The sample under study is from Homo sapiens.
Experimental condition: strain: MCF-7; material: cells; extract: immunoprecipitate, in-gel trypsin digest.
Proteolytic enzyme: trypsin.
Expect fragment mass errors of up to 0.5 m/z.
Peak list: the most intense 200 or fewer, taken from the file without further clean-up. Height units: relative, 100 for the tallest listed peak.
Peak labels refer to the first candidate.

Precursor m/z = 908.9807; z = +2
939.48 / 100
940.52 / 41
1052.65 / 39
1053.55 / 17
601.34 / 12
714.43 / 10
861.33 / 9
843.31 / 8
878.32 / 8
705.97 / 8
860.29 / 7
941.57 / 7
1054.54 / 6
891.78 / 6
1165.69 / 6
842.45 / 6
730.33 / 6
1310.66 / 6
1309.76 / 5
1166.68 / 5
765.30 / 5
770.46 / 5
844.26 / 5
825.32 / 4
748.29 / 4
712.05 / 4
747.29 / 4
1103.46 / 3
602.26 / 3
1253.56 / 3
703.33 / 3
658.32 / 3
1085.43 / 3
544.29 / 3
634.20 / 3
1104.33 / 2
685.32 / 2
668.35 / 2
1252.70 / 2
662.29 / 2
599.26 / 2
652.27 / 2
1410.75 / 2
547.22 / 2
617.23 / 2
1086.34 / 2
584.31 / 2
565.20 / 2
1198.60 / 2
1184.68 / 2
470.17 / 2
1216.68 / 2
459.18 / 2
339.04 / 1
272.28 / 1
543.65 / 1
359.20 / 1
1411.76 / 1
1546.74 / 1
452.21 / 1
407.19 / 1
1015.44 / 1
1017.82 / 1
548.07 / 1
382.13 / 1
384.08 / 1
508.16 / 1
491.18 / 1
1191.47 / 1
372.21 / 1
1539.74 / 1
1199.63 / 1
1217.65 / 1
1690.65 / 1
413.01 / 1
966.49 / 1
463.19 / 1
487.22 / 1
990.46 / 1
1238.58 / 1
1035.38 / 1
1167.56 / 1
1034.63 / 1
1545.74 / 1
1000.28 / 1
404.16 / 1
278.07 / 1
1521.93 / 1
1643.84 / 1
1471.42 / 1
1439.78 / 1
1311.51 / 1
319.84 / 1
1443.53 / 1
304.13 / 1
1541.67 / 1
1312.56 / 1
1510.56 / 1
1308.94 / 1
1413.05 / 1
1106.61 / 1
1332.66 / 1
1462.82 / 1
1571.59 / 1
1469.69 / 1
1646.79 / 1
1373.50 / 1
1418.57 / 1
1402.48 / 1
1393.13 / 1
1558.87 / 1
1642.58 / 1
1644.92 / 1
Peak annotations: 544.29 (y5) | 601.34 (y6) | 602.26 (y6+i) | 634.20 (b6-H2O) | 652.27 (b6) | 705.97 (y15²⁺) | 714.43 (y7) | 747.29 (b7-H2O) | 748.29 (b7-NH3) | 765.30 (b7) | 770.46 (y16²⁺) | 842.45 (y9) | 860.29 (b8-H2O) | 861.33 (b8-NH3) | 878.32 (b8) | 939.48 (y10) | 940.52 (y10+i) | 1052.65 (y11) | 1053.55 (y11+i) | 1085.43 (b11-H2O) | 1086.34 (b11-H2O+i) | 1103.46 (b11) | 1104.33 (b11+i) | 1165.69 (y12) | 1166.68 (y12+i) | 1252.70 (y13) | 1309.76 (y14)
ID: YNETGSILPGAIGGSKPR
Certainty: near certain, 99%
Chemical formula: C79H129N23O26 | Error: -0.6 ppm | Matched intensity: 70% | Bond coverage: 11 of 17 | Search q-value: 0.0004 | Stretches of unproven order: Y1-N2, G10-A11, G14-R18